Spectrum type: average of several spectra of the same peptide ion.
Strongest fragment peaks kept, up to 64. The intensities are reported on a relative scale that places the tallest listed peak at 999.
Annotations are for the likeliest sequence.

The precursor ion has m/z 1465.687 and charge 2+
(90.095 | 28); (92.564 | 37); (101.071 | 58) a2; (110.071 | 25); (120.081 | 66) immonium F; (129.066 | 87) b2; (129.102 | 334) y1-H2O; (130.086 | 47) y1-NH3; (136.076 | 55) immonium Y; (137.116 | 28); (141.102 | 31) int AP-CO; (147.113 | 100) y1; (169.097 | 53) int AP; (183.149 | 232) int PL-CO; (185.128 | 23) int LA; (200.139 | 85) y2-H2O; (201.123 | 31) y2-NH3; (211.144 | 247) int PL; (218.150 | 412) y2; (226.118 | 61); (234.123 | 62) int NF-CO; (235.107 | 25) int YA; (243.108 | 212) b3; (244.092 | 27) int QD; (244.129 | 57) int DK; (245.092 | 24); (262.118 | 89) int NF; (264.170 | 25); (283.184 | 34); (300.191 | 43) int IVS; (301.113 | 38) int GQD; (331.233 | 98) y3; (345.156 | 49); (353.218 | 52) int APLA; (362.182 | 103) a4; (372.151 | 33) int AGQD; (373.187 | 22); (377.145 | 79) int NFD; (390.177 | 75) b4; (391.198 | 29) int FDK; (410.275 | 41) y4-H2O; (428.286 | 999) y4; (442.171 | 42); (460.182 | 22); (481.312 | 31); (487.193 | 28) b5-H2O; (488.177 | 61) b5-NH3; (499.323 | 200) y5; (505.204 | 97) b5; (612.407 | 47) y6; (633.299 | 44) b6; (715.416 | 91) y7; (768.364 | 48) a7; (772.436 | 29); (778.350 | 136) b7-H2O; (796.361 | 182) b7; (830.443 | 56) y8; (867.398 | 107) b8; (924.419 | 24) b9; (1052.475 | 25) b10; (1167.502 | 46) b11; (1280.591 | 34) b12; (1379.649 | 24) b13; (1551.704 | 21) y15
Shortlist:
#1 GANFDKYAGQDIVSNASC(+57.02)TTN(+0.98)CLAPLAK	high
PTMs: carbamidomethylation on C18 and deamidation on N21
Calculated mass: 2929.3586 Da
Intensity explained: 92%
Cleavages seen: 20 of 27
Protein match: Glyceraldehyde-3-phosphate dehydrogenase A (gapA, P0A9B2)
Location: 133-160
Protein's organism: Escherichia coli

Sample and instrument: Organism(s): Escherichia coli. Fragmentation: HCD.